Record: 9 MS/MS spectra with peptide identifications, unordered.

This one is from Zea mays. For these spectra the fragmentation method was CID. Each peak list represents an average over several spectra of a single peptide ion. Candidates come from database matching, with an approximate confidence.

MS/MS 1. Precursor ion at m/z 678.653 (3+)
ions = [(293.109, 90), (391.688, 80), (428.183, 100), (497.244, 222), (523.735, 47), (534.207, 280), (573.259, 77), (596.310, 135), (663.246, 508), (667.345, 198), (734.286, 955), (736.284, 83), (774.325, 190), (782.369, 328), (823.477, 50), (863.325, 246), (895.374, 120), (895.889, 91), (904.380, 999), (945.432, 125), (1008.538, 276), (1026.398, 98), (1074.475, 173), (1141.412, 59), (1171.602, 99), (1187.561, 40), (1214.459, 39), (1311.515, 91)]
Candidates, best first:
- LLPYHVVADYEAEEDDR	confident, 99%
PTMs: none; Calculated monoisotopic mass: 2032.9378 Da; Backbone bonds with an ion: 9 of 16
Fragment annotation: 293.109 (int(YE)), 497.244 (int(PYHV)), 534.207 (y4), 596.310 (int(PYHVV)), 663.246 (y5), 667.345 (int(PYHVVA)), 734.286 (y6), 774.325 (y13^2), 863.325 (y7), 895.374 (y15-18^2), 895.889 (y15-18^2 13C), 904.380 (y15^2), 1008.538 (b9), 1141.412 (y9), 1171.602 (b10), 1311.515 (y11)

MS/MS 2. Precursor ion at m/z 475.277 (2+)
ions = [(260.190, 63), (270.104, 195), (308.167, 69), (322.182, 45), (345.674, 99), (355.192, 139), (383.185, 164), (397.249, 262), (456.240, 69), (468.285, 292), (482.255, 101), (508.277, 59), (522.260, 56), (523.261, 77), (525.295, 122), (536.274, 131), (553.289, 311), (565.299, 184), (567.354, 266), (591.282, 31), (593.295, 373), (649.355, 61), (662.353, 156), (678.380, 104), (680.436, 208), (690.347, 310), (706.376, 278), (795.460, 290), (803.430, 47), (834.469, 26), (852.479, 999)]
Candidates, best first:
- PGDLVAHIK	confident, 99%
PTMs: none; Calculated monoisotopic mass: 948.5393 Da; Backbone bonds with an ion: 8 of 8
Fragment annotation: 260.190 (y2), 270.104 (b3), 308.167 (int(VAH)), 322.182 (int(AHI)), 345.674 (b7^2), 355.192 (a4), 383.185 (b4), 397.249 (y3), 468.285 (y4), 482.255 (b5), 525.295 (a6), 553.289 (b6), 567.354 (y5), 662.353 (a7), 680.436 (y6), 690.347 (b7), 795.460 (y7), 803.430 (b8), 834.469 (y8-18), 852.479 (y8)

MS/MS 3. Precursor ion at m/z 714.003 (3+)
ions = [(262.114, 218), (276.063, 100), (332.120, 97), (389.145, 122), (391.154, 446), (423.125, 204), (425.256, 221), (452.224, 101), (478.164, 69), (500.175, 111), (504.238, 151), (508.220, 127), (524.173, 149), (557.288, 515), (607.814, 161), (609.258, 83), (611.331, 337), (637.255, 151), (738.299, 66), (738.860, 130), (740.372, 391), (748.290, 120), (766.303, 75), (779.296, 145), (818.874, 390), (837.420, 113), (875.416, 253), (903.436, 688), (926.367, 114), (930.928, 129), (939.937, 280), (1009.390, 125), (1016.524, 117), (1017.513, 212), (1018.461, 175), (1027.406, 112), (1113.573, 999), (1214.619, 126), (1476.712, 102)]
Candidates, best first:
- NFELC[+57.0215]DFTPIYEWHLR	confident, 99%
PTMs: carbamidomethylation on C5; Calculated monoisotopic mass: 2138.9884 Da; Backbone bonds with an ion: 12 of 15
Fragment annotation: 262.114 (b2), 276.063 (int(C[+57.0215]D)), 389.145 (int(LC[+57.0215]D)), 391.154 (b3), 423.125 (int(C[+57.0215]DF)), 425.256 (y3), 452.224 (y6^2), 504.238 (b4), 524.173 (int(C[+57.0215]DFT)), 557.288 (y8^2), 607.814 (y9^2), 611.331 (y4), 738.860 (y11^2), 740.372 (y5), 779.296 (b6), 818.874 (y12^2), 875.416 (y13^2), 903.436 (y6), 926.367 (b7), 930.928 (y14-18^2), 939.937 (y14^2), 1009.390 (b8-18), 1016.524 (y7), 1027.406 (b8), 1113.573 (y8), 1214.619 (y9), 1476.712 (y11)

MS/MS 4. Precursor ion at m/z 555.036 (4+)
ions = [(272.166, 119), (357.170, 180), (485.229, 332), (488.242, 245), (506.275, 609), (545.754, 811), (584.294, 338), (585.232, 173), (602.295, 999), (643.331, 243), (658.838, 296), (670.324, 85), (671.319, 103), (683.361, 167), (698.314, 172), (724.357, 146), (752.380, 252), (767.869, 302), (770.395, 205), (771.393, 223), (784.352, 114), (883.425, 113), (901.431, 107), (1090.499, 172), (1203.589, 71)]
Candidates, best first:
- NLEQVVSMILN[+0.9840]GFQHPHPR	confident, 99%
PTMs: deamidation on N11; Calculated monoisotopic mass: 2216.1161 Da; Backbone bonds with an ion: 13 of 18
Fragment annotation: 272.166 (y2), 357.170 (b3), 485.229 (b4), 488.242 (y8^2), 506.275 (y4), 545.754 (y9^2), 584.294 (b5), 602.295 (y10^2), 643.331 (y5), 658.838 (y11^2), 683.361 (b6), 724.357 (y12^2), 752.380 (b7-18), 767.869 (y13^2), 770.395 (b7), 771.393 (y6), 883.425 (b8-18), 901.431 (b8), 1090.499 (y9), 1203.589 (y10)

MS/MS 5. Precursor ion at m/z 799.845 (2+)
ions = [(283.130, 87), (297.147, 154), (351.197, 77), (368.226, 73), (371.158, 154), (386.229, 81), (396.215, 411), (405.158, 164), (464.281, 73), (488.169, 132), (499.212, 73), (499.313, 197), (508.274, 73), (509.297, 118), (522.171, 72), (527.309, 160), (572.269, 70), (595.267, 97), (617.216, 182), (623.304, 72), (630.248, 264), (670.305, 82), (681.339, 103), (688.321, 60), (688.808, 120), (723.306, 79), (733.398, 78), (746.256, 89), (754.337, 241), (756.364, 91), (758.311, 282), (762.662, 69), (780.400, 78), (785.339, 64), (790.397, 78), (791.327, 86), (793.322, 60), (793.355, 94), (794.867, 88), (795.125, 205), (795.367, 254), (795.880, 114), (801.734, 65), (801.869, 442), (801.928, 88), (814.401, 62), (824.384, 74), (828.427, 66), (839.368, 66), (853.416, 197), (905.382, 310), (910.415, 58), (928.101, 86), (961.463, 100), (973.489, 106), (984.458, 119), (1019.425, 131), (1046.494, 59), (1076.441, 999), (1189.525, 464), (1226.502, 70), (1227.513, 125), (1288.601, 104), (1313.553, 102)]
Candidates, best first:
- PGMSDEEVMDFVSR	probable, 90%
PTMs: none; Calculated monoisotopic mass: 1597.6752 Da; Backbone bonds with an ion: 8 of 13
Fragment annotation: 488.169 (b5), 508.274 (y4), 617.216 (b6), 623.304 (y5), 746.256 (b7), 754.337 (y6), 791.327 (parent-17^2), 853.416 (y7), 1226.502 (y10), 1313.553 (y11)

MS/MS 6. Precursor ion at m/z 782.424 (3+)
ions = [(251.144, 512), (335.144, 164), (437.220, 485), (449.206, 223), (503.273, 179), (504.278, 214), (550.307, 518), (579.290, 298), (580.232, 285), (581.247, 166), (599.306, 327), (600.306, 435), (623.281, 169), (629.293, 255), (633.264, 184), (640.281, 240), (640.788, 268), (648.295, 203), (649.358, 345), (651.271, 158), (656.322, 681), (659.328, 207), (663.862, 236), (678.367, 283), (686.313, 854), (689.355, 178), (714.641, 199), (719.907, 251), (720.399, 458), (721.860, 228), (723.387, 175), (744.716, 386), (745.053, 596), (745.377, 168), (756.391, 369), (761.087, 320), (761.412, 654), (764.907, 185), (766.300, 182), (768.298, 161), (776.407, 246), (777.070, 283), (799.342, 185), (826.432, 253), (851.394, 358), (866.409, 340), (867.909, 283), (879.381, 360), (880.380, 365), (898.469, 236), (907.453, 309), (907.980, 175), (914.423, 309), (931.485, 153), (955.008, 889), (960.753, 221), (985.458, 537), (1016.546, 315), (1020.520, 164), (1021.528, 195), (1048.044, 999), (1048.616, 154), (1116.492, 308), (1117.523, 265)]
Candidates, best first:
- LHWLQLLHFHIGSM[+15.9949]IPTTGK	probable, 90%
PTMs: oxidation on M14; Calculated monoisotopic mass: 2344.2514 Da; Backbone bonds with an ion: 9 of 19
Fragment annotation: 251.144 (b2), 437.220 (b3), 503.273 (y5), 550.307 (b4), 579.290 (y11^2), 678.367 (b5), 719.907 (b11^2), 744.716 (y19^3), 745.053 (y19^3 13C), 745.377 (y7-18), 761.087 (parent-64^3), 761.412 (parent-64^3 13C), 776.407 (parent-18^3), 898.469 (y16^2), 907.453 (y9), 955.008 (y17^2), 1020.520 (y10), 1021.528 (y10 13C), 1048.044 (y18^2)

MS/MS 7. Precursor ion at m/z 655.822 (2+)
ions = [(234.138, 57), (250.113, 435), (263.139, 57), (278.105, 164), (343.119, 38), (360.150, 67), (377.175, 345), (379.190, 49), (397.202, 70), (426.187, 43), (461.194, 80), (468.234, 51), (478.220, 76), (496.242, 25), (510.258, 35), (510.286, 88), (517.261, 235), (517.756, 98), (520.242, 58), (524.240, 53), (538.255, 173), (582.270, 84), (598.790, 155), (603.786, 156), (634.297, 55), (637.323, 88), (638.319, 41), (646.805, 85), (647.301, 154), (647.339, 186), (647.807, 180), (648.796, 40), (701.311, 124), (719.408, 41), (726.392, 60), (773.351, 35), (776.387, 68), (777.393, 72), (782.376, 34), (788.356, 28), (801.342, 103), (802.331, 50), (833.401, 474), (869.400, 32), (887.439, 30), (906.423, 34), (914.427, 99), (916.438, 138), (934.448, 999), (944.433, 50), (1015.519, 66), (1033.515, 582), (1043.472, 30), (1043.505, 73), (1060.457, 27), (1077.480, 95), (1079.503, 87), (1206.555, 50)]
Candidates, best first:
- NYVTGEHLYSK	confident, 99%
PTMs: none; Calculated monoisotopic mass: 1309.6303 Da; Backbone bonds with an ion: 9 of 10
Fragment annotation: 234.138 (y2), 250.113 (a2), 263.139 (int(YV)), 278.105 (b2), 360.150 (b3-17), 377.175 (b3), 379.190 (y3-18), 397.202 (y3), 461.194 (b4-17), 478.220 (b4), 510.286 (y4), 517.261 (y9^2), 517.756 (y9^2 13C), 598.790 (y10^2), 646.805 (parent-18^2), 647.301 (parent-17^2), 647.339 (y5), 647.807 (parent-17^2 13C), 773.351 (a7), 776.387 (y6), 801.342 (b7), 833.401 (y7), 914.427 (b8), 916.438 (y8-18), 934.448 (y8), 1015.519 (y9-18), 1033.515 (y9), 1060.457 (b9-17), 1077.480 (b9)

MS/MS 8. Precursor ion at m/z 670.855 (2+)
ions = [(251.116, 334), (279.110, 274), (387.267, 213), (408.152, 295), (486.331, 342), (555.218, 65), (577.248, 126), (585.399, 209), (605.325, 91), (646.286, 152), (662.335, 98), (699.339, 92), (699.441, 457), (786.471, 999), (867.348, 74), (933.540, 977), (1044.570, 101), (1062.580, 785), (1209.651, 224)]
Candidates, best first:
- MFEFSNVVVLR	confident, 99%
PTMs: none; Calculated monoisotopic mass: 1339.6958 Da; Backbone bonds with an ion: 8 of 10
Fragment annotation: 251.116 (a2), 279.110 (b2), 387.267 (y3), 408.152 (b3), 486.331 (y4), 555.218 (b4), 585.399 (y5), 605.325 (y10^2), 662.335 (parent-17^2), 699.441 (y6), 786.471 (y7), 933.540 (y8), 1044.570 (y9-18), 1062.580 (y9), 1209.651 (y10)

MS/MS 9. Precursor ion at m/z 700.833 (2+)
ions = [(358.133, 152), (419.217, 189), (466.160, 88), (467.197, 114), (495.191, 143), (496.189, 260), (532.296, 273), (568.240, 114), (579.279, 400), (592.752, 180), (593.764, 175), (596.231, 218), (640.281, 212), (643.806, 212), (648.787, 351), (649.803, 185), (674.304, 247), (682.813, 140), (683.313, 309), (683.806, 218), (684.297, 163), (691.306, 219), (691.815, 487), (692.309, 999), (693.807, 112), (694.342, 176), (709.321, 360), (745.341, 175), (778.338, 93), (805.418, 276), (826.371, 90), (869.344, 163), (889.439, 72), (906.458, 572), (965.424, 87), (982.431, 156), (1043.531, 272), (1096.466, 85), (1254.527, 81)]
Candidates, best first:
- NENHTLC[+57.0215]LNSAK	confident, 99%
PTMs: carbamidomethylation on C7; Calculated monoisotopic mass: 1399.6514 Da; Backbone bonds with an ion: 10 of 11
Fragment annotation: 358.133 (b3), 419.217 (y4), 467.197 (a4), 495.191 (b4), 532.296 (y5), 568.240 (a5), 579.279 (y10^2), 596.231 (b5), 643.806 (y11^2), 674.304 (y6-18), 691.306 (b6-18), 691.815 (parent-18^2), 692.309 (parent-17^2), 709.321 (b6), 805.418 (y7), 869.344 (b7), 889.439 (y8-17), 906.458 (y8), 965.424 (b8-17), 982.431 (b8), 1043.531 (y9), 1096.466 (b9), 1254.527 (b11)